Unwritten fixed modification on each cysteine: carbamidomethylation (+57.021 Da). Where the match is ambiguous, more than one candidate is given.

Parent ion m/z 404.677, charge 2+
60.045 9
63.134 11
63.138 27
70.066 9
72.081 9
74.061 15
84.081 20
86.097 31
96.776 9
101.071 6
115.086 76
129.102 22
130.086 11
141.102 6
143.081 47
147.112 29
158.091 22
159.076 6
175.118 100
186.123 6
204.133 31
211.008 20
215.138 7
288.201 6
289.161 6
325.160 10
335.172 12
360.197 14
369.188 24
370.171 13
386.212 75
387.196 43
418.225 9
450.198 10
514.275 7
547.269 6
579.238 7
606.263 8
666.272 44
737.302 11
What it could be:
1. AASEN[+0.9840]GMK | 0.98
Mods: deamidation on N5
Chemical formula: C31H53N9O14S
Bonds covered: 6 of 7
Measured neutral mass: 807.339 Da
Peaks accounted for:
60.05 imm. S
84.08 imm. K-NH3
115.09 a2
129.10 y1-H2O
130.09 y1-NH3
143.08 b2
147.11 y1
335.17 y3
450.20 y4
579.24 y5
666.27 y6
737.30 y7

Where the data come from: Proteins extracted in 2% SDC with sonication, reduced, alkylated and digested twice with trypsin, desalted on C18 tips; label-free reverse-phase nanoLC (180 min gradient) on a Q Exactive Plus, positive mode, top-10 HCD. Sample conditions: organism: Synechococcus; treatment: cyanophage infection. The sample was digested using trypsin. The peptide ions were fragmented by HCD.